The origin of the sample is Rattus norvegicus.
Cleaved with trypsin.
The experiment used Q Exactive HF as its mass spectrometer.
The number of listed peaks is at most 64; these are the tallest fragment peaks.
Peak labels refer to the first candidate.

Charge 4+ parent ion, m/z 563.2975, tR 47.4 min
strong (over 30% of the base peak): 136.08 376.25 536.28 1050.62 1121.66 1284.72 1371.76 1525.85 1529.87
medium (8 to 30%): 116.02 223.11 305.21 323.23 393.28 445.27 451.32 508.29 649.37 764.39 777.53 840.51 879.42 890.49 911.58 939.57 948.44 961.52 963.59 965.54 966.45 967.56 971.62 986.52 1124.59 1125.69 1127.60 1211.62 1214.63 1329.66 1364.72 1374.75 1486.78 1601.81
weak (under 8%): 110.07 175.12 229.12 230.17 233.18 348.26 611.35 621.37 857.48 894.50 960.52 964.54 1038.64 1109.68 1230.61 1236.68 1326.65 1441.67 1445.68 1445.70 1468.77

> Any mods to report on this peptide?
Yes. Modification list: a TMTpro tag on the N-terminus, carbamidomethylation on C2 and a TMTpro tag on K14.

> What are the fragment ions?
  175.12 y1 +R
  777.53 y4 +GLK[TMTpro]
  963.59 y6 +GE
  1050.62 y7 +S
  1121.66 y8 +A
  1284.72 y9 +Y
  1371.76 y10 +S
  1486.78 y11 +D
  1601.81 y12 +D
  376.25 b1 +[TMTpro]-A
  536.28 b2 +C[Carbamidomethyl]
  649.37 b3 +L
  764.39 b4 +D
  879.42 b5 +D
  966.45 b6 +S
  445.27 y5-NH3^2+
  1468.77 y11-H2O
  948.44 b6-H2O
  348.26 a1
  508.29 a2
  621.37 a3
  229.12 internal LD
  136.08 immonium Y
  305.21 whole tag

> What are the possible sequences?
[TMTpro]-AC[Carbamidomethyl]LDDSYASGEGLK[TMTpro]R
Conf.: very high, 99%

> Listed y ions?
y1, y4, y6, y7, y8, y9, y10, y11 and y12.

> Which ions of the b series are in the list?
b1, b2, b3, b4, b5 and b6.